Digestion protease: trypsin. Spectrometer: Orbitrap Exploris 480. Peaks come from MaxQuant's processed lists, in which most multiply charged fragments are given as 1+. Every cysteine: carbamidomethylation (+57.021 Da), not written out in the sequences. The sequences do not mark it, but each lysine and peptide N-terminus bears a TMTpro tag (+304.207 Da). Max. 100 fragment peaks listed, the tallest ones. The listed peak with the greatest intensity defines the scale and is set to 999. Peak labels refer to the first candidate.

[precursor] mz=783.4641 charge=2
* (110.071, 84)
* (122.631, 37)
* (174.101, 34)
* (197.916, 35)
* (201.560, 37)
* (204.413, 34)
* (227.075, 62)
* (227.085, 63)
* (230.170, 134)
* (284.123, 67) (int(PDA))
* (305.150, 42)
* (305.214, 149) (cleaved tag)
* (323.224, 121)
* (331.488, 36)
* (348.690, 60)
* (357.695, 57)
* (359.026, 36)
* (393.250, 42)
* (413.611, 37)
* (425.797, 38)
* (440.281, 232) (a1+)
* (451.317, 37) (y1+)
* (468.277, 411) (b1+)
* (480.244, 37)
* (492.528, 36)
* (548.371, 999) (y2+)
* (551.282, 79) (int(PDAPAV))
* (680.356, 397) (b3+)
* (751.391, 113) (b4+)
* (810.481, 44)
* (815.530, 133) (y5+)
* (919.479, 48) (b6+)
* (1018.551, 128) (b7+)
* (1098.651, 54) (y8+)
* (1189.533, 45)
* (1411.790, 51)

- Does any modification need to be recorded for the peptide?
  The answer is no.

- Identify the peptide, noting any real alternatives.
  YPDAPAVPK 99%

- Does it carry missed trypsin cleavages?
  No, none.

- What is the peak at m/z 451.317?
  What appears at m/z 451.317 is y1+, namely the last residue (K), charge 1+.

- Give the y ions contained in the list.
  y1, y2, y5 and y8.